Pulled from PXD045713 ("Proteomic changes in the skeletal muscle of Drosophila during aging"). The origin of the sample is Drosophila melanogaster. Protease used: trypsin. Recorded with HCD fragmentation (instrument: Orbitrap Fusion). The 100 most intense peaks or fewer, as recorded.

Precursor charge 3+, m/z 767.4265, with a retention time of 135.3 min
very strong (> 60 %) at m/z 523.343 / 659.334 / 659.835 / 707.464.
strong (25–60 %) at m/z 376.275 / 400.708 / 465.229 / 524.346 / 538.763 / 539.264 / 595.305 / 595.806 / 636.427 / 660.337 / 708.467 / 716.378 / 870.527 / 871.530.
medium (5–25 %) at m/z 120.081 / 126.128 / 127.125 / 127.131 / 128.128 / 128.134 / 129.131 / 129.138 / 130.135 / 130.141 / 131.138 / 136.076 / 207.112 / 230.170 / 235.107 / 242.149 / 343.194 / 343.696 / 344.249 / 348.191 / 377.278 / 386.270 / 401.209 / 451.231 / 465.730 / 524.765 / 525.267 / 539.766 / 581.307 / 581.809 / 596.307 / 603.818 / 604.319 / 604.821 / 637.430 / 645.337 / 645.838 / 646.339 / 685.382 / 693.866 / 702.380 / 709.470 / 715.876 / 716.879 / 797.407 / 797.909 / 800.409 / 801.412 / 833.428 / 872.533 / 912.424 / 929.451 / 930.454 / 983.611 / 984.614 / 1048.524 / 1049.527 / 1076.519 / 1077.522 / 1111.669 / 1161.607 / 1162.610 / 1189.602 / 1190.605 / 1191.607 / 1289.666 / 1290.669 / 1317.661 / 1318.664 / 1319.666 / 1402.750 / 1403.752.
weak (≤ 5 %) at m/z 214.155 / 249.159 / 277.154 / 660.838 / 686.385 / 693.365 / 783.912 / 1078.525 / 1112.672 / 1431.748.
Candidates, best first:
  (+229.16)-RPSDDEFLQLYALFK(+229.16) - 99%
Mods: a TMT 6/10/11-plex tag on the N-terminus and a TMT 6/10/11-plex tag on K15
Formula: C102[13C]8H168N22[15N]2O29
Precursor mass error: -1.8 ppm
Bond coverage: 12 of 14
Protein match: Acyl-CoA-binding protein homolog (Acbp2, P42281)
Species: Drosophila melanogaster
Neutral mass: 2299.258 Da
Stretches of unproven order: P2-D4
Identified fragments: y1 = 376.275, y2 = 523.343, y3 = 636.427, y4 = 707.464, y5 = 870.527, y6 = 983.611, y7 = 1111.669, b1 = 386.270, b4 = 685.382, b4^2 = 343.194, b5 = 800.409, b5^2 = 400.708, b6 = 929.451, b6^2 = 465.229, b7 = 1076.519, b7^2 = 538.763, b8 = 1189.602, b8^2 = 595.305, b9 = 1317.661, b9^2 = 659.334, b10^2 = 715.876, b11^2 = 797.407, b6-17 = 912.424, a7 = 1048.524, a8 = 1161.607, a9 = 1289.666, int YA-28 = 207.112, int LQ-28 = 214.155, int YA = 235.107, int LQ = 242.149, int LY-28 = 249.159, int LY = 277.154, int LYA = 348.191, imm F = 120.081, imm Y = 136.076, whole tag = 230.170, reporter = 126.128, reporter = 127.125, reporter = 127.131, reporter = 128.128, reporter = 128.134, reporter = 129.131, reporter = 129.138, reporter = 130.135, reporter = 130.141, reporter = 131.138, b4^2+i = 343.696, y1+i = 377.278, b5^2+i = 401.209, b6^2+i = 465.730, y2+i = 524.346, b7^2+i = 539.264, b7^2+2i = 539.766, b8^2+i = 595.806, b8^2+2i = 596.307, y3+i = 637.430, b9^2+i = 659.835, b9^2+2i = 660.337, b9^2+3i = 660.838, b4+i = 686.385, y4+i = 708.467, y4+2i = 709.470, b10^2+i = 716.378, b10^2+2i = 716.879, b11^2+i = 797.909, b5+i = 801.412, y5+i = 871.530, y5+2i = 872.533, b6+i = 930.454, y6+i = 984.614, a7+i = 1049.527, b7+i = 1077.522, b7+2i = 1078.525, y7+i = 1112.672, a8+i = 1162.610, b8+i = 1190.605, b8+2i = 1191.607, a9+i = 1290.669, b9+i = 1318.664, b9+2i = 1319.666